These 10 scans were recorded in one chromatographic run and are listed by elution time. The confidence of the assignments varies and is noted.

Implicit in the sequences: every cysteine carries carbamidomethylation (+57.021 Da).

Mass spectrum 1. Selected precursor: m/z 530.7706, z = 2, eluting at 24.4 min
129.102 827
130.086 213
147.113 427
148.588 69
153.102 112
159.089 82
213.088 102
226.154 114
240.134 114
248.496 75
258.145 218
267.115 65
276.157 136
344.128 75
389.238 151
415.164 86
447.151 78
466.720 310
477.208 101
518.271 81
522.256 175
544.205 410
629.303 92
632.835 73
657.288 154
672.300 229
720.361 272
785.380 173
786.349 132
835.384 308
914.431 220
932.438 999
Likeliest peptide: KPDMAEIEK
Chance of being right: 99%
Precursor mass error: -0.4 ppm; Bond coverage: 6 of 8; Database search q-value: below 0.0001; Residues whose order the peaks leave open: M4-E6
Annotation: 129.102 [y1-H2O]; 130.086 [y1-NH3]; 147.113 [y1]; 213.088 [int(PD)]; 226.154 [b2]; 258.145 [y2-H2O]; 276.157 [y2]; 344.128 [int(PDM)]; 389.238 [y3]; 415.164 [int(PDMA)]; 447.151 [int(DMAE)]; 466.720 [y8++]; 522.256 [precursor-NH3++]; 544.205 [int(PDMAE)]; 657.288 [int(PDMAEI)]; 672.300 [b6]; 720.361 [y6]; 785.380 [b7]; 835.384 [y7]; 914.431 [b8]; 932.438 [y8]

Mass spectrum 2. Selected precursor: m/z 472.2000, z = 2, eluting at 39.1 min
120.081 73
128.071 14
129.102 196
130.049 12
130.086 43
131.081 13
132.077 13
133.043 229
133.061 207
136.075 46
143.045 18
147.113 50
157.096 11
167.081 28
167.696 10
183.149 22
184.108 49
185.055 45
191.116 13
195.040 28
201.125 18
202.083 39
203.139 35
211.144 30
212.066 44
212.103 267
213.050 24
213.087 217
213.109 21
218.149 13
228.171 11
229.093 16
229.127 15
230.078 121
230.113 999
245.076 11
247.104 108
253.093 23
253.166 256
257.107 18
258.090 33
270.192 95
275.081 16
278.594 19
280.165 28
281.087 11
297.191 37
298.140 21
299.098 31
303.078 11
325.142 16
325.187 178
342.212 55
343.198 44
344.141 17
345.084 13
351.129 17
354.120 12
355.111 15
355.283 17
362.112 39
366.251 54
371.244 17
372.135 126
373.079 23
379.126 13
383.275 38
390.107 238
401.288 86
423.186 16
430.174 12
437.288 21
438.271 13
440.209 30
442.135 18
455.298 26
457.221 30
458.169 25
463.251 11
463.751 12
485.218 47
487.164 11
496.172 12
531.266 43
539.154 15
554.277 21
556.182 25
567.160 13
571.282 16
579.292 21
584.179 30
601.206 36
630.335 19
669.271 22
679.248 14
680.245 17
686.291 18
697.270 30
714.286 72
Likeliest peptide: DNCPNLPN
Chance of being right: 99%
Precursor mass error: -1.1 ppm; Bond coverage: 6 of 7; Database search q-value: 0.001; Residues whose order the peaks leave open: D1-N2
Annotation: 133.043 [imm. C(cam)]; 133.061 [y1]; 183.149 [int(LP-CO)]; 202.083 [a2]; 211.144 [int(LP)]; 212.066 [b2-H2O]; 212.103 [y2-H2O]; 213.050 [b2-NH3]; 213.087 [y2-NH3]; 230.078 [b2]; 230.113 [y2]; 258.090 [int(CP)]; 275.081 [int(NC)]; 325.187 [y3-H2O]; 343.198 [y3]; 362.112 [a3]; 372.135 [int(NCP)]; 373.079 [b3-NH3]; 390.107 [b3]; 440.209 [y4-NH3]; 485.218 [int(CPNL)]; 487.164 [b4]; 584.179 [b5-NH3]; 601.206 [b5]; 686.291 [a6]; 697.270 [b6-NH3]; 714.286 [b6]

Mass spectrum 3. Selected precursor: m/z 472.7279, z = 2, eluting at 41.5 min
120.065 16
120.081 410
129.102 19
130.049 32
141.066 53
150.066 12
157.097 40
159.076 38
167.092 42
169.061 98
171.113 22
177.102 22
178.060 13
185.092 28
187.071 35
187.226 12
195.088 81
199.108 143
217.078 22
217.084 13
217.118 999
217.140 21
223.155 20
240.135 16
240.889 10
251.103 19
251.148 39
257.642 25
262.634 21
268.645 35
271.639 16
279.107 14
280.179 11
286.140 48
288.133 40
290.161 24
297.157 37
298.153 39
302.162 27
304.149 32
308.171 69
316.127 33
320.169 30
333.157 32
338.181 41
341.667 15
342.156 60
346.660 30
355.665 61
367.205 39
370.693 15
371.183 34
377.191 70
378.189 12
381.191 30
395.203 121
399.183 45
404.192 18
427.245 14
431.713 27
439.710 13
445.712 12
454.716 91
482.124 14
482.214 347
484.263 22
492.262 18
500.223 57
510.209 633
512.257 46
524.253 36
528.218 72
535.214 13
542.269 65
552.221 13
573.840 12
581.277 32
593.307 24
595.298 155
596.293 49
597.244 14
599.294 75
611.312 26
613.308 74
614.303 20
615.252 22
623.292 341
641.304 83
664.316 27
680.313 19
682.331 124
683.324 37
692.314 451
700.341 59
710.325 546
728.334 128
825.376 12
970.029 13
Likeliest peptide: EGFGHLSPT
Chance of being right: 99%
Precursor mass error: +1.4 ppm; Bond coverage: 6 of 8; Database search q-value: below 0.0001; Residues whose order the peaks leave open: E1-G2, G4-H5
Annotation: 120.065 [y1]; 120.081 [imm. F]; 157.097 [int(SP-CO)]; 159.076 [a2]; 167.092 [int(GH-CO)]; 169.061 [b2-H2O]; 185.092 [int(SP)]; 187.071 [b2]; 195.088 [int(GH)]; 199.108 [y2-H2O]; 217.118 [y2]; 223.155 [int(HL-CO)]; 251.148 [int(HL)]; 268.645 [y5-H2O++]; 286.140 [y3-H2O]; 297.157 [y6-H2O++]; 304.149 [y3]; 308.171 [int(GHL)]; 316.127 [b3-H2O]; 320.169 [int(HLS-H2O)]; 338.181 [int(HLS)]; 342.156 [int(FGH)]; 355.665 [b7-H2O++]; 395.203 [int(GHLS)]; 404.192 [b8-H2O++]; 500.223 [a5]; 510.209 [b5-H2O]; 528.218 [b5]; 593.307 [y6-H2O]; 611.312 [y6]; 613.308 [a6]; 623.292 [b6-H2O]; 641.304 [b6]; 700.341 [a7]; 710.325 [b7-H2O]; 728.334 [b7]

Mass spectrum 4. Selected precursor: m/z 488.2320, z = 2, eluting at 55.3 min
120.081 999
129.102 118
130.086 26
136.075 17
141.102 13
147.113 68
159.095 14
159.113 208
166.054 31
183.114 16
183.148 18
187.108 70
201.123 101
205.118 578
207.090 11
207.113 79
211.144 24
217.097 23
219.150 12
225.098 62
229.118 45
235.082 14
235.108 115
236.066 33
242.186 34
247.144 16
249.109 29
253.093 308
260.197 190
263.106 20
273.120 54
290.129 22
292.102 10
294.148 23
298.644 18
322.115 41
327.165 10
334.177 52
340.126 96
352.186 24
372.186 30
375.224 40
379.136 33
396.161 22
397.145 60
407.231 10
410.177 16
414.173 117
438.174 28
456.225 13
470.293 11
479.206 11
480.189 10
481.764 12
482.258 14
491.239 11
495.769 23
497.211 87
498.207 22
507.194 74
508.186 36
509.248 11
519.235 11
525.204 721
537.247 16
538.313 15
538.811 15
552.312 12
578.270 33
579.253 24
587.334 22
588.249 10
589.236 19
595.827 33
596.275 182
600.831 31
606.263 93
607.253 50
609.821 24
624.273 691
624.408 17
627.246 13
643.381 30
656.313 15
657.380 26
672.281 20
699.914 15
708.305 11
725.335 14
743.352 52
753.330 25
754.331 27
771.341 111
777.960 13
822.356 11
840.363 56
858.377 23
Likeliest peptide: DHSGQVFSV
Chance of being right: 99%
Precursor mass error: +3.8 ppm; Bond coverage: 7 of 8; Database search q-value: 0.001; Residues whose order the peaks leave open: D1-H2
Annotation: 120.081 [imm. F]; 187.108 [y2-H2O]; 205.118 [y2]; 207.113 [int(FS-CO)]; 217.097 [int(FS-H2O)]; 219.150 [int(VF-CO)]; 225.098 [a2]; 235.082 [b2-H2O]; 235.108 [int(FS)]; 247.144 [int(VF)]; 253.093 [b2]; 263.106 [b5++]; 273.120 [int(SGQ)]; 322.115 [b3-H2O]; 334.177 [y3-H2O]; 340.126 [b3]; 352.186 [y3]; 372.186 [int(SGQV)]; 379.136 [b4-H2O]; 397.145 [b4]; 410.177 [int(HSGQ)]; 497.211 [a5]; 507.194 [b5-H2O]; 525.204 [b5]; 596.275 [a6]; 606.263 [b6-H2O]; 607.253 [b6-NH3]; 624.273 [b6]; 743.352 [a7]; 753.330 [b7-H2O]; 771.341 [b7]; 840.363 [b8-H2O]; 858.377 [b8]

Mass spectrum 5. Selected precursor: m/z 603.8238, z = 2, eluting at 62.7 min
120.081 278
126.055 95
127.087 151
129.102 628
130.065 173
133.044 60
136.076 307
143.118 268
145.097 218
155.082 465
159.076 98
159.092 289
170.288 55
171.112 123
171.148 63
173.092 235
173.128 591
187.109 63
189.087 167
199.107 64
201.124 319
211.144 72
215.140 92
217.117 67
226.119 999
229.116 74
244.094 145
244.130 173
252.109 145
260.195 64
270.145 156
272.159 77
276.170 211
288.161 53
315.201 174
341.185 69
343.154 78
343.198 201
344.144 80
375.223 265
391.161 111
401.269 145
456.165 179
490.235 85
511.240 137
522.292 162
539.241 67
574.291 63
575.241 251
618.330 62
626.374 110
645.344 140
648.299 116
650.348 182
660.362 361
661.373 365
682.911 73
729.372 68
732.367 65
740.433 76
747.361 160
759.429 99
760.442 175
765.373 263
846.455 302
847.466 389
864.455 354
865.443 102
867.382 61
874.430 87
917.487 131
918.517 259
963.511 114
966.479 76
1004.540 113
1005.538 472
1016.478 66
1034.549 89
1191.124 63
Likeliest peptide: ATAVVDGAFKEV
Chance of being right: 99%
Precursor mass error: +3.2 ppm; Bond coverage: 7 of 11; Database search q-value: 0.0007; Residues whose order the peaks leave open: A1-T2, G7-A8, K10-V12
Annotation: 120.081 [imm. F]; 145.097 [a2]; 155.082 [b2-H2O]; 173.092 [b2]; 226.119 [b3-H2O]; 229.116 [y2-H2O]; 244.094 [int(DGA)]; 244.130 [b3]; 272.159 [int(TAV)]; 315.201 [a4]; 343.198 [b4]; 375.223 [y3]; 391.161 [int(DGAF)]; 522.292 [y4]; 650.348 [y6]; 747.361 [y7-H2O]; 765.373 [y7]; 864.455 [y8]; 963.511 [y9]; 1034.549 [y10]

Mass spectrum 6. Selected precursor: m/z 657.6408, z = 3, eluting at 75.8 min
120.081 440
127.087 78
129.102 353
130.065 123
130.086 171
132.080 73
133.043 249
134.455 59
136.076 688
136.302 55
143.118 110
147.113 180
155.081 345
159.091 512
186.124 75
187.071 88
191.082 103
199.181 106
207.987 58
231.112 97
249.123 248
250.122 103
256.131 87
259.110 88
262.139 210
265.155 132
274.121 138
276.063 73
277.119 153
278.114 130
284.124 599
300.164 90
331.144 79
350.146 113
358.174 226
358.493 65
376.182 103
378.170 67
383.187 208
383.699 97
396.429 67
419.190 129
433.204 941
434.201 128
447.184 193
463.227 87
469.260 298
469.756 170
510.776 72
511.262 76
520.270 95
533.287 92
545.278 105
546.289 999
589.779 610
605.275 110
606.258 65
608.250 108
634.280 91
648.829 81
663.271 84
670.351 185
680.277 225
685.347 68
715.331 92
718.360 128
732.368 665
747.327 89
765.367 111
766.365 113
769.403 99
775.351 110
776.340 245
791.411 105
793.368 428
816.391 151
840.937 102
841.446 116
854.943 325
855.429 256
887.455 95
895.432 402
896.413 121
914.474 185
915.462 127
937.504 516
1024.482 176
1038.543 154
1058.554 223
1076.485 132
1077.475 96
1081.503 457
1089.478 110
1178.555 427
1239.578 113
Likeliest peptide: GKNYCGLPGEYWLGNDK
Chance of being right: 99%
Precursor mass error: +0.7 ppm; Bond coverage: 14 of 16; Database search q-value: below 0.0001; Residues whose order the peaks leave open: G1-K2, C5-G6
Annotation: 127.087 [int(PG-CO)]; 129.102 [y1-H2O]; 130.086 [y1-NH3]; 133.043 [imm. C(cam)]; 136.076 [imm. Y]; 147.113 [y1]; 155.081 [int(PG)]; 159.091 [imm. W]; 186.124 [b2]; 187.071 [int(GE)]; 262.139 [y2]; 278.114 [int(NY)]; 284.124 [int(PGE)]; 300.164 [b3]; 331.144 [int(CGL)]; 358.174 [y3-H2O]; 376.182 [y3]; 433.204 [y4]; 447.184 [int(PGEY)]; 463.227 [b4]; 546.289 [y5]; 589.779 [y10++]; 680.277 [b6]; 732.368 [y6]; 765.367 [a7]; 775.351 [b7-H2O]; 776.340 [b7-NH3]; 793.368 [b7]; 895.432 [y7]; 1024.482 [y8]; 1076.485 [b10]; 1081.503 [y9]; 1178.555 [y10]

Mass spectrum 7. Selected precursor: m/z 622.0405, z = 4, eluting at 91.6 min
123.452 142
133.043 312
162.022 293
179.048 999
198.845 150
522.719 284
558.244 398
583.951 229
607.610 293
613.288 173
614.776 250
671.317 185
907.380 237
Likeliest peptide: RCEAFGWHAIIVDGHSVEELC
Chance of being right: 90%
Precursor mass error: +0.6 ppm; Bond coverage: 7 of 20; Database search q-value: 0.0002; Residues whose order the peaks leave open: R1-W7, V12-H15, S16-L20
Annotation: 133.043 [imm. C(cam)]; 179.048 [y1]; 522.719 [b8++]; 558.244 [b9++]; 583.951 [b15+++]; 614.776 [b10++]; 671.317 [b11++]; 907.380 [b7]

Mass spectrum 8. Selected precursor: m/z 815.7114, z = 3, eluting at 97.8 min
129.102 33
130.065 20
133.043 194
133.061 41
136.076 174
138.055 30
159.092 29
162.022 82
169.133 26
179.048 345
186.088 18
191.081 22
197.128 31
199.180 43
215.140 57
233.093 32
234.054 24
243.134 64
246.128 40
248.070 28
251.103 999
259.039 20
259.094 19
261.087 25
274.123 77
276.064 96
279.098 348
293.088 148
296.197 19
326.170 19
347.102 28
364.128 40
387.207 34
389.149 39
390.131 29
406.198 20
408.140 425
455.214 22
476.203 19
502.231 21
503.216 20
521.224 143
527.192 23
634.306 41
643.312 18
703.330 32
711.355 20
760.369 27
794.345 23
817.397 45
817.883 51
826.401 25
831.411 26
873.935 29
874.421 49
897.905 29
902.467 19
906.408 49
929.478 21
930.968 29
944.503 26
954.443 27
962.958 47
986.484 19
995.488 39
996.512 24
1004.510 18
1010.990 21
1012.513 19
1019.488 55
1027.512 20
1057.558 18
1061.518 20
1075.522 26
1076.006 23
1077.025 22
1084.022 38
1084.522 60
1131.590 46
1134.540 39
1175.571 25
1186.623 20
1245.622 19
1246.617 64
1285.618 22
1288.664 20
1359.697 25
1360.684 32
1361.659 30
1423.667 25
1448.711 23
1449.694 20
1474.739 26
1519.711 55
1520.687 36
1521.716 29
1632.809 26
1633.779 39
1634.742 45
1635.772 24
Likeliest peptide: DYELLCLDGTRKPVEEYANC
Chance of being right: 99%
Precursor mass error: +5.5 ppm; Bond coverage: 10 of 19; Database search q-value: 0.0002; Residues whose order the peaks leave open: D1-Y2, L7-D8, G9-E16
Annotation: 133.043 [imm. C(cam)]; 136.076 [imm. Y]; 169.133 [int(PV-CO)]; 179.048 [y1]; 186.088 [int(AN)]; 197.128 [int(PV)]; 215.140 [int(EL-CO)]; 243.134 [int(EL)]; 246.128 [int(LC-CO)]; 251.103 [a2]; 259.094 [int(EE)]; 261.087 [b2-H2O]; 274.123 [int(LC)]; 276.064 [y2-NH3]; 279.098 [b2]; 293.088 [y2]; 326.170 [int(PVE)]; 347.102 [y3-NH3]; 364.128 [y3]; 387.207 [int(LLC)]; 389.149 [int(CLD)]; 390.131 [b3-H2O]; 406.198 [int(YEL)]; 408.140 [b3]; 455.214 [int(PVEE)]; 502.231 [int(LCLD)]; 503.216 [b4-H2O]; 521.224 [b4]; 527.192 [y4]; 634.306 [b5]; 703.330 [y12-H2O++]; 794.345 [b6]; 817.397 [y14-H2O++]; 817.883 [y14-NH3++]; 826.401 [y14++]; 897.905 [y15-NH3++]; 906.408 [y15++]; 954.443 [y16-NH3++]; 962.958 [y16++]; 1010.990 [y17-NH3++]; 1019.488 [y17++]; 1077.025 [b18++]; 1084.022 [y18++]; 1084.522 [y18++ M+1]; 1423.667 [y12]; 1520.687 [y13-H2O]; 1633.779 [y14-H2O]; 1634.742 [y14-NH3]

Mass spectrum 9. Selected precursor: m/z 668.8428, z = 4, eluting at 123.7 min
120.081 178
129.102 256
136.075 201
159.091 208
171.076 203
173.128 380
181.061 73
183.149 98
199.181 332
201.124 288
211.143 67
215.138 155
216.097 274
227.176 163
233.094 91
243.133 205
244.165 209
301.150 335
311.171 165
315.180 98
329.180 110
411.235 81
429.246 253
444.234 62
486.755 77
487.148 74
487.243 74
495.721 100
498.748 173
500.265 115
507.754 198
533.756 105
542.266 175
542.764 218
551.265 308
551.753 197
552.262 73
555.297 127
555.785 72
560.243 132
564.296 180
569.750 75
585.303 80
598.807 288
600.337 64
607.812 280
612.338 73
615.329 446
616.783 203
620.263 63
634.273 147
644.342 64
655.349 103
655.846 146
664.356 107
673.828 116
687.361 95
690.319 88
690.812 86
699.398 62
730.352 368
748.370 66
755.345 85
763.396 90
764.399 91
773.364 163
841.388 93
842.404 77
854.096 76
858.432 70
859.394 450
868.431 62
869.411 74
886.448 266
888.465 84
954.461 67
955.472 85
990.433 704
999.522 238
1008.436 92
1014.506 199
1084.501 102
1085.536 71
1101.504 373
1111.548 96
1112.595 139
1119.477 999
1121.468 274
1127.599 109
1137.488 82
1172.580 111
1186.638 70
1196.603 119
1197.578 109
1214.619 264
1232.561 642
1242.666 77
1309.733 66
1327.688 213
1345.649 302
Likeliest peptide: unknown

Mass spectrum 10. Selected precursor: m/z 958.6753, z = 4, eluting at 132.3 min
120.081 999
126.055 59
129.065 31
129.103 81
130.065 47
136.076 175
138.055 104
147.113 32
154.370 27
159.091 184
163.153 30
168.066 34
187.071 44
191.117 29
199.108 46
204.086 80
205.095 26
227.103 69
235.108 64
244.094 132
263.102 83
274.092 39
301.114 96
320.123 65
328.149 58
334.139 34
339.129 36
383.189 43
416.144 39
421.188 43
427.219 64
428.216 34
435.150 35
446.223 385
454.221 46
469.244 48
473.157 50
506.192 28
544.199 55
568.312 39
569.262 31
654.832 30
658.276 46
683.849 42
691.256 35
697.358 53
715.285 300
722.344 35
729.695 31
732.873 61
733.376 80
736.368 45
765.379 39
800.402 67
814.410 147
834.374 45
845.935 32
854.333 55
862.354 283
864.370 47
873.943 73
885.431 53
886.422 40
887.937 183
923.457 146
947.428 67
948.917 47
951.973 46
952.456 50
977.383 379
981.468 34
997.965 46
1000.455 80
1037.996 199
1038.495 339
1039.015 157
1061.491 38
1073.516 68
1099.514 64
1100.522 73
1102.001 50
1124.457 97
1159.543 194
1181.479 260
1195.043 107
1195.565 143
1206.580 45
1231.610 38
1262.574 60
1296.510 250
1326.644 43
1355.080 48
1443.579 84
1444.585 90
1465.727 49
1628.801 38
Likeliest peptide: VGPEADKYRLTYAYFAGGDAGDAFDGFDFGD(-h2o)DPSDK
Chance of being right: 45%
Not ruled out: VGPEADKYRLTYAYFAGGDAGDAFDGFDFGDD(-h2o)PSDK, probability 45%
Annotation for the leading candidate: 120.081 [imm. F]; 129.065 [int(AG)]; 129.103 [a2]; 136.076 [imm. Y]; 147.113 [y1]; 187.071 [int(AD)]; 199.108 [int(PE-CO)]; 205.095 [int(GF)]; 227.103 [int(PE)]; 235.108 [int(YA)]; 244.094 [int(GDA)]; 263.102 [int(FD)]; 301.114 [int(AGGD)]; 320.123 [int(FDG)]; 334.139 [int(DAF)]; 383.189 [b4]; 428.216 [y4-H2O]; 435.150 [int(DGFD)]; 446.223 [y4]; 454.221 [b5]; 569.262 [b6]; 658.276 [y6]; 697.358 [b7]; 715.285 [y7]; 732.873 [b13++]; 733.376 [b13++ M+1]; 814.410 [b14++]; 862.354 [y8]; 887.937 [b15++]; 923.457 [b16++]; 951.973 [b17++]; 977.383 [y9]; 1037.996 [b19++]; 1038.495 [b19++ M+1]; 1073.516 [b20++]; 1124.457 [y10]; 1159.543 [b22++]; 1181.479 [y11]; 1195.043 [b23++]; 1296.510 [y12]; 1443.579 [y13]; 1444.585 [y13 M+1]

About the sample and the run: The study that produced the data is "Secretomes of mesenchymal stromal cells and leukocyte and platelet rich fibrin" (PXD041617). Sample origin: Homo sapiens. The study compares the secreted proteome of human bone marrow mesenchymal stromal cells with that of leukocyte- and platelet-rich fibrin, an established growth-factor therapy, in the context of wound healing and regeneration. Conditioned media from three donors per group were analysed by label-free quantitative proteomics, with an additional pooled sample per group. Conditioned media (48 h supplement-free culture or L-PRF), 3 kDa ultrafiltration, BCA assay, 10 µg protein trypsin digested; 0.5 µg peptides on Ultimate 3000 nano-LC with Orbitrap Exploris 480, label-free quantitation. Protease used: trypsin. Fragmentation mode: HCD.